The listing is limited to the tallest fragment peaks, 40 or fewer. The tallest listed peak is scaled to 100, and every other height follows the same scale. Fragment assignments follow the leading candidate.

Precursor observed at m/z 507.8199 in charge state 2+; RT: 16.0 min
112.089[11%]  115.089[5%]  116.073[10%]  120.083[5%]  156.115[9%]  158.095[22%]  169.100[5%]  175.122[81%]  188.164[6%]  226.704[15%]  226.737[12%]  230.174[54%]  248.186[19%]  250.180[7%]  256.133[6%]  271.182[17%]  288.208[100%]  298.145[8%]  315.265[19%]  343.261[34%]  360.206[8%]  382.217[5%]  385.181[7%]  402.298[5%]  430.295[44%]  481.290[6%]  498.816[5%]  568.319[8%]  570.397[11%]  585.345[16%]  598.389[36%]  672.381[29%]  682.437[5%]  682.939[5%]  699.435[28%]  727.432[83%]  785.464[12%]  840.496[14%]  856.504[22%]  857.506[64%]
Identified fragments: immonium R-NH3 = 112.089, y1-NH3 = 158.095, internal PA = 169.100, y1 = 175.122, intact tag = 230.174, internal SPA = 256.133, y2-NH3 = 271.182, y2 = 288.208, internal PAE = 298.145, a1 = 315.265, b1 = 343.261, internal SPAE = 385.181, a2 = 402.298, b2 = 430.295, p-H2O^2 = 498.816, y5-NH3 = 568.319, a4 = 570.397, y5 = 585.345, b4 = 598.389, y6 = 672.381, a5 = 699.435, b5 = 727.432
Likeliest peptide: [TMT6plex]-LSPAELR (99%)
Modified residues: a TMT 6/10/11-plex tag on the N-terminus | Chemical formula: C42[13C]4H80N11[15N]O13 | Precursor mass error: +17.7 ppm

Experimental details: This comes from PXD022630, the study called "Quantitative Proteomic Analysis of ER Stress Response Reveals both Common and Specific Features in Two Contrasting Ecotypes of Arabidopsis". Sample organism: Arabidopsis thaliana. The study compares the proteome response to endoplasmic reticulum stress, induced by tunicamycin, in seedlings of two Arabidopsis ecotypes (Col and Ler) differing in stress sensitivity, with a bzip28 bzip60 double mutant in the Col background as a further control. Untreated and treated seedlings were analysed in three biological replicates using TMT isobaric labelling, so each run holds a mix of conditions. Experimental condition: material: whole seedlings. Digestion protease: trypsin. Run on Q Exactive, fragmented with HCD.